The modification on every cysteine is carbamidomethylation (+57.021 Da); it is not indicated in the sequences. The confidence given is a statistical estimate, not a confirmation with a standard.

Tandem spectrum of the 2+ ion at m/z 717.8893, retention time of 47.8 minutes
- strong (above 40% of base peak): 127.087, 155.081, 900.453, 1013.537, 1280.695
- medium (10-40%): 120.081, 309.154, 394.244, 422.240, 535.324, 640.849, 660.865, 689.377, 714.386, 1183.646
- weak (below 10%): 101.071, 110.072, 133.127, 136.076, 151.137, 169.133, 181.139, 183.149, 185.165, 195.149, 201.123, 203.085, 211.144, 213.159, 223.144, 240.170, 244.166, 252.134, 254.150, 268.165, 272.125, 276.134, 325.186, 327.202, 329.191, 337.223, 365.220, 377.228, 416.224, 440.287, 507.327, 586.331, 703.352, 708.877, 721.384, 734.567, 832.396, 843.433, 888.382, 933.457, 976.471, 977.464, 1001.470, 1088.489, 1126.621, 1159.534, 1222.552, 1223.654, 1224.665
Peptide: GPPGLIGEQGISGPR
Probability: 0.99
Modified residues: none
Elemental formula: C62H103N19O20
Mass error: +1.0 ppm
Cleavages seen: 11 of 14
Organism: Homo sapiens
Observed mass: 1433.764 Da
Order not shown by the fragments: G10-I11, G13-R15
Fragment annotation: 101.071 -> imm Q, 127.087 -> a2, 155.081 -> b2, 201.123 -> internal-IS, 252.134 -> b3, 268.165 -> internal-PGL, 309.154 -> b4, 329.191 -> y3, 365.220 -> internal-PPGL, 394.244 -> a5, 416.224 -> y4, 422.240 -> b5, 507.327 -> a6, 535.324 -> b6, 586.331 -> y6, 640.849 -> y13 2+, 689.377 -> y14 2+, 708.877 -> prec-H2O 2+, 714.386 -> y7, 721.384 -> b8, 843.433 -> y8, 900.453 -> y9, 1013.537 -> y10, 1126.621 -> y11, 1183.646 -> y12, 1280.695 -> y13

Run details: Biological source: Homo sapiens. Recorded for this sample: strain: HCA2-hTert; material: primary fibroblasts; genotype: wild type; treatment: heavy SILAC labeling (13C6 Arg, 13C6 Lys); time: 4 days of labeling; medium: SILAC MEM with 15% dialyzed FBS; setting: confluent quiescent culture; fraction: 4. Fragmentation technique: HCD.